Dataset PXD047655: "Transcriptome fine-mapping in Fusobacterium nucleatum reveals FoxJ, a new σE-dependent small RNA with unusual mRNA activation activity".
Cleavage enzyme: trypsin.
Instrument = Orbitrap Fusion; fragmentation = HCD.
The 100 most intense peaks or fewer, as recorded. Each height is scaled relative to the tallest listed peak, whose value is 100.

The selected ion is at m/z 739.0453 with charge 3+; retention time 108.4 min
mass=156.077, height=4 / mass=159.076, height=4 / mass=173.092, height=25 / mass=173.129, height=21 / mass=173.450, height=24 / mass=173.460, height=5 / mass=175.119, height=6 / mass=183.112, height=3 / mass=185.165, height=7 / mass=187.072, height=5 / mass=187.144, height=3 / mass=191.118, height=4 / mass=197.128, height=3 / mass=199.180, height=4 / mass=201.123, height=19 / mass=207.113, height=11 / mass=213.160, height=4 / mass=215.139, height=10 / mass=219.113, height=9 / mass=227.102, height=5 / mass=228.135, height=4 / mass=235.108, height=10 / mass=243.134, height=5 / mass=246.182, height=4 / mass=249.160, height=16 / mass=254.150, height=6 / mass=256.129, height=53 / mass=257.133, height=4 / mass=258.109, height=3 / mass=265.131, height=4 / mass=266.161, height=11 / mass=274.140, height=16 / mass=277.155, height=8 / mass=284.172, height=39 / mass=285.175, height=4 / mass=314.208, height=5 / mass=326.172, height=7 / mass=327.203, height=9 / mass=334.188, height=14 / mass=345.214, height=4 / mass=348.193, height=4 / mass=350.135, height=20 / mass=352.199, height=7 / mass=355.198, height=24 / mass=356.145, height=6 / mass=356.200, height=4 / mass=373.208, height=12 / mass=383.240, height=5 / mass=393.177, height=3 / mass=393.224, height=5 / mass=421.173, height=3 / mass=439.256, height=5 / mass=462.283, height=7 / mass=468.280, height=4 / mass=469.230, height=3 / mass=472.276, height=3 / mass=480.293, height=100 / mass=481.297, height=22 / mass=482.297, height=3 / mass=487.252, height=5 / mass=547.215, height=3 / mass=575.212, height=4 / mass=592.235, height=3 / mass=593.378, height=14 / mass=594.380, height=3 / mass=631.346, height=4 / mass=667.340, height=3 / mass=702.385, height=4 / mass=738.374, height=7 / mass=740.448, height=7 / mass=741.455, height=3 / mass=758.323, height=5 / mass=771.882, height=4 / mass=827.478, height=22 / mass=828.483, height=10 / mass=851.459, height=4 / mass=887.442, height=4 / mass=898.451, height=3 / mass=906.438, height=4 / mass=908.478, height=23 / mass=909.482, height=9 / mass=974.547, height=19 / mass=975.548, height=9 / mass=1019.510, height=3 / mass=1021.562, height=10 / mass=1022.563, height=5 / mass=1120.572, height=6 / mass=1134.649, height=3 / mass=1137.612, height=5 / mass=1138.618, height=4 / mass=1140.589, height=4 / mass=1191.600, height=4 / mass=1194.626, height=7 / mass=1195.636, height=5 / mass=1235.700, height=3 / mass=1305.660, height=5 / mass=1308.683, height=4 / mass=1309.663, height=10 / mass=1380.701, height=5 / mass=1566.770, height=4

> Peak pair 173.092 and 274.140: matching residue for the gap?
The gap amounts to 101.048; the matching residue is threonine (T) at residue mass 101.048.

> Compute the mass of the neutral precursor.
Neutral mass: 2214.114 Da; formula: (m/z − 1.00728) × 3.

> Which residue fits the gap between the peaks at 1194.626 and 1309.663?
The difference is 115.037, which corresponds to asparagine (N) with deamidation, residue mass 115.027.

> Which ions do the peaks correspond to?
* 284.17 = y2 +HK
* 383.24 = y3 +V
* 480.29 = y4 +P
* 593.38 = y5 +I
* 827.48 = y7 +SF
* 974.55 = y8 +F
* 1137.61 = y9 +Y
* 1194.63 = y10 +G
* 1309.66 = y11 +N(deam)
* 1380.70 = y12 +A
* 1566.77 = y14 +AD
* 173.09 = b2 +TA
* 274.14 = b3 +T
* 373.21 = b4 +V
* 266.16 = y2-H2O
* 462.28 = y4-H2O
* 256.13 = b3-H2O
* 355.20 = b4-H2O
* 468.28 = b5-H2O
* 631.35 = b6-H2O
* 702.39 = b7-H2O
* 345.21 = a4
* 159.08 = AD-CO internal
* 173.13 = TV-CO internal
* 183.11 = TV-H2O internal
* 185.17 = VI-CO internal
* 187.07 = AD internal
* 197.13 = PV internal
* 201.12 = TV internal
* 207.11 = YA-CO internal
* 213.16 = VI internal
* 235.11 = YA internal
* 249.16 = IY-CO internal
* 258.11 = ADA internal
* 277.16 = IY internal
* 314.21 = TVI internal
* 334.19 = PVH internal
* 348.19 = IYA internal
* 350.14 = YAD internal
* 421.17 = YADA internal
* 257.13 = b3-H2O isotope
* 285.18 = y2 isotope
* 356.20 = b4-H2O isotope
* 481.30 = y4 isotope
* 482.30 = y4 2nd isotope
* 594.38 = y5 isotope
* 828.48 = y7 isotope
* 975.55 = y8 isotope
* 1138.62 = y9 isotope
* 1195.64 = y10 isotope

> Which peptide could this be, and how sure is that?
TATVIYADAN(deam)GYFSFIPVHK (0.95)

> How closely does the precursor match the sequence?
The m/z should be 739.0405 in theory, so the error is +6.5 ppm.